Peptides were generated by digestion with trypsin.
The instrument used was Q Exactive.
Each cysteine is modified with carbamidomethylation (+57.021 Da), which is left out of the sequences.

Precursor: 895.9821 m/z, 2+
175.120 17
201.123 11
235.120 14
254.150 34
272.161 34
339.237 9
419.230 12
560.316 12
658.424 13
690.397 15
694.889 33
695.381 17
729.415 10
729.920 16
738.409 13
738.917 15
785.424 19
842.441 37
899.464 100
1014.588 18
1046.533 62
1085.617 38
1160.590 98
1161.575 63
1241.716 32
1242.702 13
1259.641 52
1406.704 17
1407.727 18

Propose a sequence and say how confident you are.
IGTLFVNFGGPGASGLQR (99%)

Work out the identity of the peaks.
175.120 = y(1), 560.316 = y(5), 785.424 = y(8), 842.441 = y(9), 899.464 = y(10), 1046.533 = y(11), 1259.641 = y(13), 1406.704 = y(14), 272.161 = b(3), 1160.590 = b(12), 254.150 = b(3)-H2O, 419.230 = internal-GTLF

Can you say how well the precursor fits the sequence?
The theoretical m/z is 895.9810, which gives an error of +1.2 ppm.

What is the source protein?
Hydrolase (RAM_38310, A0A9R0P4M9), residues 80 to 97.